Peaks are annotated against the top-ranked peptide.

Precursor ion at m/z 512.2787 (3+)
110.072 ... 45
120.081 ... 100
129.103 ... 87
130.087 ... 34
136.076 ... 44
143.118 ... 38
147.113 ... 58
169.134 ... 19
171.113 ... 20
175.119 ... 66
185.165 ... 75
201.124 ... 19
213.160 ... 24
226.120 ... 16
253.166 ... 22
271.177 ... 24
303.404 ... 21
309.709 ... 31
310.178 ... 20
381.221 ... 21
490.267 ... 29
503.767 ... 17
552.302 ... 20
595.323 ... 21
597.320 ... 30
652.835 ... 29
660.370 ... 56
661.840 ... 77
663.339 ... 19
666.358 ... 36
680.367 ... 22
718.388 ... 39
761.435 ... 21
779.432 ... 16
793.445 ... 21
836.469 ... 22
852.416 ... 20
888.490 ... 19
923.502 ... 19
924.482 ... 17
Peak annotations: 147.11 [y1+ +K]; 490.27 [y4+ +QQS]; 597.32 [y10++]; 661.84 [y11++ +E]; 718.39 [y12++ +L]; 213.16 [b2+ +VL]; 129.10 [y1-H2O+]; 130.09 [y1-NH3+]; 652.84 [y11-H2O++]; 185.17 [a2+]; 136.08 [Y immonium]
Best match: VLEGVIDRYQQSK
Probability correct: 90%
Modifications: none
Calculated mass: 1533.8151 Da
Error: -0.5 ppm
Share of listed intensity explained: 40%
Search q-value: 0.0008
Source protein: E3 ubiquitin-protein ligase TRIM9 (TRIM9, Q9C026)
Taxon: Homo sapiens
Order taken from the database: G4-Y9, Q10-S12

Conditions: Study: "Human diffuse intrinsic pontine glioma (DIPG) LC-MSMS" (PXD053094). Sample from Homo sapiens. Experimental condition: material: anti-Flag immunoprecipitate from whole-cell lysate; extract: Flag affinity pull-down, SDS-PAGE gel bands. Proteolysis: trypsin. The instrument was Q Exactive HF, and the fragmentation method was HCD.